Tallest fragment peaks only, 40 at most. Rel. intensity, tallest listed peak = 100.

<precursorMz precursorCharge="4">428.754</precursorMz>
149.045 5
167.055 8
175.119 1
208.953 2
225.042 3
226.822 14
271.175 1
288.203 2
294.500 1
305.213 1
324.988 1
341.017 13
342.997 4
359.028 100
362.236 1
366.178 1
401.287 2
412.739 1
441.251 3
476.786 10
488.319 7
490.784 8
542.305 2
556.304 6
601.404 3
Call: [+304.2071]-HRPEGVMLSILR (near certain, 99%)
Modifications: a TMTpro tag on the N-terminus | Theoretical neutral mass: 1710.9888 Da | Intensity explained: 19% | Cleavages seen: 8 of 11 | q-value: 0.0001 | Order not shown by the fragments: H1-E4
Explained peaks:
490.784: b6++
488.319: y4+
556.304: b7++
601.404: y5+
441.251: b5++
288.203: y2+
401.287: y3+
412.739: b4++
175.119: y1+
305.213: cleaved tag
271.175: y2-NH3+
294.500: b5+++

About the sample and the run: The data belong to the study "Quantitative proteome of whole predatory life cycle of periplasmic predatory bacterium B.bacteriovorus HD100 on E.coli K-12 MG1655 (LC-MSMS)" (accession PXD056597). Organism of origin: Bdellovibrio bacteriovorus HD100. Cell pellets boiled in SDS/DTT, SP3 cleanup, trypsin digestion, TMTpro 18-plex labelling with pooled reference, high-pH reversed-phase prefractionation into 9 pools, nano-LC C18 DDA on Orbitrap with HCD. Recorded for this sample: strain: HD100 and K-12 MG1655; material: cell pellet; genotype: wild type; medium: Ca/HEPES buffer. Protease: trypsin. Instrument used: Orbitrap Fusion Lumos.